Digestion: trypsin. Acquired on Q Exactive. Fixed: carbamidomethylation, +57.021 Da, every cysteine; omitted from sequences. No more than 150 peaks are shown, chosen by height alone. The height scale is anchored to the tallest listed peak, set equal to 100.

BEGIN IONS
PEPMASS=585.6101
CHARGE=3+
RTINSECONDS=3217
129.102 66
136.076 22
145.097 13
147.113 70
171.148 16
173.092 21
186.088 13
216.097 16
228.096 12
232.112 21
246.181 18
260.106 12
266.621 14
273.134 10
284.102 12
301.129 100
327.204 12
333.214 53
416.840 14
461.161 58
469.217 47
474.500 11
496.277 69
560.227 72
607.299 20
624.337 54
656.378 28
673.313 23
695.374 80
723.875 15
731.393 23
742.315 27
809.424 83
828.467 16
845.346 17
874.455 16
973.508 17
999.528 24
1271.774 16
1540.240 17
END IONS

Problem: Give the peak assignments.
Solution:
m/z 129.102: y1-H2O
m/z 136.076: imm Y
m/z 147.113: y1
m/z 186.088: internal NA
m/z 216.097: internal TN
m/z 232.112: internal CV-CO
m/z 246.181: y2
m/z 260.106: internal CV
m/z 273.134: a2
m/z 301.129: b2
m/z 333.214: y3
m/z 461.161: b3
m/z 496.277: y4
m/z 560.227: b4
m/z 624.337: y5
m/z 673.313: b5
m/z 695.374: y6
m/z 809.424: y7

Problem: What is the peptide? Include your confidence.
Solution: YHCVIDGTNAQYSVK
Estimated probability: 99%
Other possibilities: none in contention

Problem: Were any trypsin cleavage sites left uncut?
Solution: None.